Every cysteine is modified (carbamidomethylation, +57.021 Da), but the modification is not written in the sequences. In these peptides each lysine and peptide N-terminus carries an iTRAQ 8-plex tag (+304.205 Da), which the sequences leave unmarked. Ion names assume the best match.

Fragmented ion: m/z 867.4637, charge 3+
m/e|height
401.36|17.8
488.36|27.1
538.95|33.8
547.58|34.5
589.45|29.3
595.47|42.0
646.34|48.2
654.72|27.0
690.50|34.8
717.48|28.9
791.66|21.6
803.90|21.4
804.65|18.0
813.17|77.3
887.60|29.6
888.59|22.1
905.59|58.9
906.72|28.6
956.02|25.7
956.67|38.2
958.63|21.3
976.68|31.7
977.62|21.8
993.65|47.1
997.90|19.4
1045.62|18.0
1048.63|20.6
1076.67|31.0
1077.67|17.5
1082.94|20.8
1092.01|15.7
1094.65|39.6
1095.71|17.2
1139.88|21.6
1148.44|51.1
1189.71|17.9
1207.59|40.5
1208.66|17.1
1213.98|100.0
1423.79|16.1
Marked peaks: 401.36 y3 +LLR | 488.36 y4 +S | 589.45 y5 +T | 690.50 y6 +T | 791.66 y7 +T | 905.59 y8 +N | 976.68 y9 +A | 804.65 y15++ | 717.48 b4 | 993.65 b6 +EF | 1094.65 b7 +T | 1423.79 b10 +LTD | 813.17 b12++ +NS | 956.02 b15++ +ANT | 1213.98 b20++ | 887.60 y8-H2O | 958.63 y9-H2O | 1045.62 y10-H2O | 1076.67 b7-H2O | 1189.71 b8-H2O | 1148.44 b19-H2O++ | 906.72 y8 isotope | 977.62 y9 isotope | 1077.67 b7-H2O isotope | 1095.71 b7 isotope
Best hit: ELVAEFTLTDNSANTTTSLLR
Estimated confidence: very strong, 99%
Modifications: only the fixed ones | Calculated monoisotopic mass: 2599.3648 Da | Error: +1.7 ppm | Explained intensity: 66% | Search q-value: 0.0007 | Source protein: HEAT repeat containing 5B (Heatr5b, A0ABK0LGW6) | Residues: 703-723 | Neutral mass: 2599.369 Da

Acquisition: Species sampled: Rattus rattus. Sample details: material: INS-1E insulinoma cells; strain: INS-1E. Proteolytic enzyme: trypsin. Setup: LTQ Orbitrap Velos, CID. Fragment m/z values are accurate only to about 0.5.